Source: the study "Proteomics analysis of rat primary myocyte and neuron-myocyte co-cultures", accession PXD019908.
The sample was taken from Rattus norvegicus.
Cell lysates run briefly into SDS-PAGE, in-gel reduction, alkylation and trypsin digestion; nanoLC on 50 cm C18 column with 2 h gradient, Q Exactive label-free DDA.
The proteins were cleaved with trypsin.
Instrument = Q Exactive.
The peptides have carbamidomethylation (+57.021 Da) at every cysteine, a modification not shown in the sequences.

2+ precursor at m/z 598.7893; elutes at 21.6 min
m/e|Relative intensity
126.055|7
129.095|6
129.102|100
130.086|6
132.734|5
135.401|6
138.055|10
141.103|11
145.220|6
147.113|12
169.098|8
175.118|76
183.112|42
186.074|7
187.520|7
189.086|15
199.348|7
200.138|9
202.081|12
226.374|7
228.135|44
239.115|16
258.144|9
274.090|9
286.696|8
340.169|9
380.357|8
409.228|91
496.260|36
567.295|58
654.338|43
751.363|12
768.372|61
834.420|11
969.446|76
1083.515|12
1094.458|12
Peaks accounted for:
- y1 +R, 175.118
- y3 +PH, 409.228
- y4 +S, 496.260
- y5 +A, 567.295
- y6 +S, 654.338
- y7 +N, 768.372
- y9 +SN, 969.446
- b2 +LN, 228.135
- a2, 200.138
- int(NS), 202.081
Call: LNSNNSASPHR
Reliability: 99%
PTMs: none | Formula: C47H77N19O18 | Theoretical neutral mass: 1195.5694 Da | Precursor error: -4.5 ppm | Intensity explained: 58% | Bond coverage: 7 of 10 | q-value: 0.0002 | Neutral mass: 1195.564 Da | Order not shown by the fragments: L1-N2, S3-N4, P9-H10